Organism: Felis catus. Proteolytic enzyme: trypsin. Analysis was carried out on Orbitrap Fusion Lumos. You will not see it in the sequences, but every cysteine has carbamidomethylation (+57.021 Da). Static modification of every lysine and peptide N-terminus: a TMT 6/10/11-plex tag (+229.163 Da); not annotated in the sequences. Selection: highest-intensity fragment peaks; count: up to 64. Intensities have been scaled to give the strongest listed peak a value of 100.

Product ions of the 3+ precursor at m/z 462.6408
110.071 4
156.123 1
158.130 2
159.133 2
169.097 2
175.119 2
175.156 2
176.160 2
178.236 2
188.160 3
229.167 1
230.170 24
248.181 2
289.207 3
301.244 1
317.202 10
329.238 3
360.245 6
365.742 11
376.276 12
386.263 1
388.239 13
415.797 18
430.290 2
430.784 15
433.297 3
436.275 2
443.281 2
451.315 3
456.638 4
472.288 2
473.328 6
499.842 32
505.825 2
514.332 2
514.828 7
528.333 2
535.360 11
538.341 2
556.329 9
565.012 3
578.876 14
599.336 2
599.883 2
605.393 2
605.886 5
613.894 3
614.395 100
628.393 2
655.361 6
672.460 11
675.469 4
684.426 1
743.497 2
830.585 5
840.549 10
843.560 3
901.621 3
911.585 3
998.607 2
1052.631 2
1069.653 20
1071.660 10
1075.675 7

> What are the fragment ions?
230.170 (cleaved tag), 289.207 (a1), 317.202 (b1), 360.245 (a2), 376.276 (y1), 388.239 (b2), 415.797 (y3++), 451.315 (y4++), 456.638 (p-H2O+++), 499.842 (y5++), 505.825 (b6++), 528.333 (a4), 535.360 (y6++), 556.329 (b4), 830.585 (y3), 901.621 (y4)

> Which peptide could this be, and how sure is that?
SAPAPKK
Assignment confidence: high, 99%

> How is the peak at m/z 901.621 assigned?
That's y4 at m/z 901.621, in other words the last 4 residues (APKK), charge 1+.